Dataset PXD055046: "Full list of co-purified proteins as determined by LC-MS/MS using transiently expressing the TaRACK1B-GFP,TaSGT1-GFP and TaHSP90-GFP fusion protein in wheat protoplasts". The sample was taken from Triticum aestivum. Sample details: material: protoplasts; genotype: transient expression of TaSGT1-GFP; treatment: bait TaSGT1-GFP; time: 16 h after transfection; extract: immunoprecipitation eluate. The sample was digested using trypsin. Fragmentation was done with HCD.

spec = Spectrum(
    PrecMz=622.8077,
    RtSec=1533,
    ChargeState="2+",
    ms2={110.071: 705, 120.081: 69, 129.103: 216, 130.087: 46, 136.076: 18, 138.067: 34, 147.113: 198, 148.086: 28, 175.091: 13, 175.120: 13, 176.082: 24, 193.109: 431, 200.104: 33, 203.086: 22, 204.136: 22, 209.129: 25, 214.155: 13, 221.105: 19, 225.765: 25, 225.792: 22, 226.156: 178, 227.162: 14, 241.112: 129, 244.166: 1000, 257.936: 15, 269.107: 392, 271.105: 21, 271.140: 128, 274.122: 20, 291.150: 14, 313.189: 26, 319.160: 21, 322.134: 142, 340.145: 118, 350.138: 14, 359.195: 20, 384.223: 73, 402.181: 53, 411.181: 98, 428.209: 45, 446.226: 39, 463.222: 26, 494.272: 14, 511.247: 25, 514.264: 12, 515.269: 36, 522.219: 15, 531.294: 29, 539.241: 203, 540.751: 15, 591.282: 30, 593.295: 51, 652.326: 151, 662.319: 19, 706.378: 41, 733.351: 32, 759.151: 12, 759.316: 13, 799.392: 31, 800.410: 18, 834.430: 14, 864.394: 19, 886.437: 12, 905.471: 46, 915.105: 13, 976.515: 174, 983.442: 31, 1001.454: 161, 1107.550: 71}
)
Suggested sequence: HMAAQIFSDPK (99%)
Elemental formula: C55H85N15O16S
Theoretical neutral mass: 1243.6019 Da
Mass error: -0.9 ppm
Bond coverage: 10 of 10
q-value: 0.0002
Observed mass: 1243.601 Da
Order not fixed by the main ion series: none
Ions assigned: imm(H) at 110.071, imm(F) at 120.081, y(1)-H2O at 129.103, y(1)-NH3 at 130.087, y(1) at 147.113, int MA-CO at 175.091, int AQ at 200.104, int MA at 203.086, y(2)-H2O at 226.156, a(2) at 241.112, y(2) at 244.166, b(2) at 269.107, int AAQ at 271.140, int MAA at 274.122, int AQI at 313.189, b(3)-H2O at 322.134, b(3) at 340.145, int FSD at 350.138, y(3) at 359.195, int AAQI at 384.223, int MAAQ at 402.181, b(4) at 411.181, y(4)-H2O at 428.209, y(4) at 446.226, int IFSD at 463.222, a(5) at 511.247, b(5)-NH3 at 522.219, b(5) at 539.241, b(10)-H2O++ at 540.751, y(5) at 593.295, b(6) at 652.326, y(6) at 706.378, b(7) at 799.392, y(7) at 834.430, y(8) at 905.471, y(9) at 976.515, b(9)-H2O at 983.442, b(9) at 1001.454, y(10) at 1107.550